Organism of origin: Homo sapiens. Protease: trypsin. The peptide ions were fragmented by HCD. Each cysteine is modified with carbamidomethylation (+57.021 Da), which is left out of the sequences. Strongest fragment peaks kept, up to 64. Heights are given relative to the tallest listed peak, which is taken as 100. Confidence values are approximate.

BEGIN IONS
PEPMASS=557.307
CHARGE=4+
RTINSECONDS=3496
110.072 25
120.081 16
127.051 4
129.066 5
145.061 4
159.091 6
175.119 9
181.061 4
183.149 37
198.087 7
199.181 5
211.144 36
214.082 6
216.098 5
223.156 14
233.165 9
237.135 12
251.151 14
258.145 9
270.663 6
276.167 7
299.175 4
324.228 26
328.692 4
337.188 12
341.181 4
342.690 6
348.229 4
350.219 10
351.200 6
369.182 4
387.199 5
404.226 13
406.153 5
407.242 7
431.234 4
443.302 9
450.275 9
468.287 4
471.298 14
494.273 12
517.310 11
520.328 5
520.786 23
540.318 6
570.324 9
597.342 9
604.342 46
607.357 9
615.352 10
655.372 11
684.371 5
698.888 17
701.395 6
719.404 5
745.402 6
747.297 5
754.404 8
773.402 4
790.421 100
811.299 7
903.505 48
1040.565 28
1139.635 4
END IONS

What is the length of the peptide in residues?
20 residues.

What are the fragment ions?
mz,ion
175.119,y(1)
276.167,y(2)
404.226,y(3)
517.310,y(4)
604.342,y(5)
790.421,y(6)
903.505,y(7)
1040.565,y(8)
520.786,y(8)(2+)
1139.635,y(9)
570.324,y(9)(2+)
655.372,y(11)(2+)
698.888,y(12)(2+)
211.144,b(2)
324.228,b(3)
471.298,b(4)
615.352,b(6)
387.199,y(3)-NH3
773.402,y(6)-NH3
754.404,y(13)-NH3(2+)
540.318,b(5)-H2O
597.342,b(6)-H2O
684.371,b(7)-H2O
183.149,a(2)
443.302,a(4)
127.051,int(SG-H2O)
145.061,int(SG)
198.087,int(SQ-H2O)
216.098,int(SQ)
223.156,int(HI-CO)
237.135,int(VH)
251.151,int(HI)
258.145,int(SGL)
350.219,int(LVH)
407.242,int(GLVH)
110.072,immonium H
120.081,immonium F
159.091,immonium W

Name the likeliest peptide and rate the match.
PLLFSGSQSGLVHIWSLQTR
Confidence in the match: very strong
Not ruled out: -

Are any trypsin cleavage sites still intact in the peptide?
Zero missed sites.

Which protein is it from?
Guanine nucleotide-binding protein subunit beta-like protein 1 (GNB1L, Q9BYB4), residues 38 to 57.

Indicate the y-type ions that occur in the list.
y1, y2, y3, y4, y5, y6, y7, y8, y9, y11 and y12.

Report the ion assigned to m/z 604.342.
For m/z 604.342, the assignment is y(5): the last 5 residues (SLQTR), charge 1+.